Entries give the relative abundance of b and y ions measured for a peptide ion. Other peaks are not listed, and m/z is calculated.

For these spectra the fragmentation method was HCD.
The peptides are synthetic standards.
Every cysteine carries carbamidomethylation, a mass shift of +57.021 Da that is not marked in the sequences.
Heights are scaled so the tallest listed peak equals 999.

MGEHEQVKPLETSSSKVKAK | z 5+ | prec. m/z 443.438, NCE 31
147.113 = 326 = y1
189.069 = 27 = b2
218.150 = 353 = y2
223.160 = 66 = y4++
228.089 = 37 = b4++
287.208 = 53 = y5++
330.724 = 120 = y6++
346.245 = 267 = y3
374.240 = 181 = y7++
417.756 = 196 = y8++
425.582 = 334 = y12+++
445.313 = 460 = y4
468.280 = 427 = y9++
468.280 = 427 = y13+++
532.801 = 299 = y10++
573.408 = 130 = y5
587.004 = 49 = y16+++
589.343 = 222 = y11++
632.690 = 243 = y17+++
637.869 = 999 = y12++
660.440 = 155 = y6
690.335 = 35 = b12++
701.917 = 89 = y13++
712.272 = 45 = b6
747.472 = 170 = y7
811.340 = 40 = b7
834.504 = 202 = y8
935.552 = 218 = y9
1064.595 = 180 = y10
1177.679 = 43 = y11

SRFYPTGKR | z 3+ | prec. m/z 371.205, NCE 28
175.119 = 329 = y1
180.621 = 28 = y3++
196.108 = 9 = b3++
231.145 = 6 = y4++
244.140 = 168 = b2
277.640 = 10 = b4++
279.672 = 180 = y5++
303.214 = 50 = y2
326.166 = 22 = b5++
360.235 = 531 = y3
391.209 = 524 = b3
461.283 = 601 = y4
554.272 = 999 = b4
558.336 = 395 = y5

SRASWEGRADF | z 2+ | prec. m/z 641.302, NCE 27
166.086 = 151 = y1
244.140 = 69 = b2
315.178 = 40 = b3
465.731 = 99 = b8++
501.249 = 45 = b9++
558.763 = 999 = b10++
565.273 = 184 = y5
588.289 = 30 = b5
694.315 = 42 = y6
717.331 = 170 = b6
880.395 = 32 = y7
967.427 = 40 = y8
1038.464 = 166 = y9
1116.518 = 31 = b10

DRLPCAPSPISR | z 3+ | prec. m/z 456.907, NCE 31
175.119 = 117 = y1
236.648 = 195 = y4++
241.640 = 30 = b4++
262.151 = 64 = y2
272.135 = 52 = b2
280.164 = 28 = y5++
321.655 = 63 = b5++
328.690 = 208 = y6++
357.174 = 39 = b6++
375.235 = 60 = y3
385.219 = 328 = b3
405.700 = 18 = b7++
472.288 = 703 = y4
482.272 = 22 = b4
559.320 = 286 = y5
642.303 = 351 = b5
656.373 = 999 = y6
713.340 = 390 = b6
727.410 = 78 = y7
887.440 = 7 = y8
897.425 = 23 = b8

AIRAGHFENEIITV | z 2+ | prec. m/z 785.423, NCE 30
110.071 = 12 = H immonium
118.086 = 3 = y1
219.134 = 97 = y2
332.218 = 19 = y3
341.230 = 17 = b3
377.211 = 9 = b7++
412.267 = 7 = b4
441.733 = 31 = b8++
469.288 = 9 = b5
498.754 = 107 = b9++
563.275 = 999 = b10++
619.817 = 508 = b11++
676.359 = 107 = b12++
726.883 = 54 = b13++
753.415 = 27 = b7
882.458 = 39 = b8
996.501 = 7 = b9
1125.544 = 81 = b10
1238.628 = 68 = b11
1351.712 = 34 = b12

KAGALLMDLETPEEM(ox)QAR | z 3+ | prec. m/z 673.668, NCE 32
175.119 = 288 = y1
200.139 = 54 = b2
246.156 = 47 = y2
261.129 = 53 = y4++
328.198 = 62 = b4
374.215 = 53 = y3
400.720 = 54 = b8++
438.698 = 978 = y7++
441.282 = 190 = b5
489.221 = 188 = y8++
521.250 = 108 = y4
554.366 = 340 = b6
650.293 = 272 = y5
685.407 = 184 = b7
779.335 = 276 = y6
800.433 = 758 = b8
876.388 = 999 = y7
913.518 = 360 = b9
977.436 = 243 = y8
1042.560 = 414 = b10
1106.478 = 53 = y9
1143.608 = 114 = b11

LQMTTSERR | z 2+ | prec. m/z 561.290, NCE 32
175.119 = 636 = y1
242.150 = 999 = b2
324.675 = 35 = y5++
331.220 = 608 = y2
373.190 = 109 = b3
375.199 = 51 = y6++
440.719 = 276 = y7++
460.263 = 21 = y3
474.234 = 50 = b8++
474.238 = 50 = b4
504.748 = 535 = y8++
547.295 = 82 = y4
575.286 = 49 = b5
648.342 = 117 = y5
662.318 = 18 = b6
749.390 = 182 = y6
791.360 = 48 = b7
880.431 = 362 = y7
947.461 = 235 = b8